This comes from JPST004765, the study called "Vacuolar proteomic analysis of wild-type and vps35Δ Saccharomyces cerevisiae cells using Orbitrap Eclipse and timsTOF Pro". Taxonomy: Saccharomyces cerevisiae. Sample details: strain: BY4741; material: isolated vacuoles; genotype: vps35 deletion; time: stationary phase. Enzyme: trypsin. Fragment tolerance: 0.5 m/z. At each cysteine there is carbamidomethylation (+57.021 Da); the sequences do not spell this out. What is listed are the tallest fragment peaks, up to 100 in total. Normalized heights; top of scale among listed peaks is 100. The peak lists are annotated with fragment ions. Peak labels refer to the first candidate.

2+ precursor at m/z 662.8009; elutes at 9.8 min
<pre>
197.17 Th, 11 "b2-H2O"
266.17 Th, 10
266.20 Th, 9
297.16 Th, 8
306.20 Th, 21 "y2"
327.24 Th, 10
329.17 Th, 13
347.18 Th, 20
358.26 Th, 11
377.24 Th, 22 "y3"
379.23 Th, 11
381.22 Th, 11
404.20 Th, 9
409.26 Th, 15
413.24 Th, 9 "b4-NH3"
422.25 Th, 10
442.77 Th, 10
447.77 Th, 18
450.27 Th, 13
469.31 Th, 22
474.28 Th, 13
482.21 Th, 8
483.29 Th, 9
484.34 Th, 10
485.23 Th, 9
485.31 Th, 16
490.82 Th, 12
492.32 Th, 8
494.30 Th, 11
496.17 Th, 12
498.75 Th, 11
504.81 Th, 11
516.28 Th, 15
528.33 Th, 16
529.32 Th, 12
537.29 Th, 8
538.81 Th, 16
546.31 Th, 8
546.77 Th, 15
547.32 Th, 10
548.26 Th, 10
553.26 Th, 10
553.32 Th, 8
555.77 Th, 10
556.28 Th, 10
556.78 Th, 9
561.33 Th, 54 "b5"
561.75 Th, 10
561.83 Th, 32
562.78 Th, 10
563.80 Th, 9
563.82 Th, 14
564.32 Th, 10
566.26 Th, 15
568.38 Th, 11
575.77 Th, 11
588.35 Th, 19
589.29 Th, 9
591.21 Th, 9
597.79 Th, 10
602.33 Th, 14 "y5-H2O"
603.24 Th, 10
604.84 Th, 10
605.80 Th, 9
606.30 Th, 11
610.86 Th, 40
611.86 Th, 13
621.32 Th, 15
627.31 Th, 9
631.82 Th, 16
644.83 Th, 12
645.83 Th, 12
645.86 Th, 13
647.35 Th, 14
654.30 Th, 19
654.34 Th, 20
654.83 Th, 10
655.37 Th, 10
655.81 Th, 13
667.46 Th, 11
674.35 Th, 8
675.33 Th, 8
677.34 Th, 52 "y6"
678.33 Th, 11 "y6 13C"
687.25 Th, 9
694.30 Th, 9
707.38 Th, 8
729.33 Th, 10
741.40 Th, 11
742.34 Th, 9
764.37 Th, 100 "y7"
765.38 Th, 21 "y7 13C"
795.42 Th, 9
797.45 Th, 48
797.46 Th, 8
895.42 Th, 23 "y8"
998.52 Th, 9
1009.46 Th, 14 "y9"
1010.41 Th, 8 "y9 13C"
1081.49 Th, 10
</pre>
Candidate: ITTNMSGNEAMR
Reliability: confident, 99%
Calculated monoisotopic mass: 1323.5911 Da; Error: -2.9 ppm; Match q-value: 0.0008; Protein match: Serine/threonine-protein kinase ELM1 (ELM1, P32801); Protein positions: 147-158; Precursor neutral mass: 1323.587 Da; Order taken from the database: I1-T3, G7-E9, M11-R12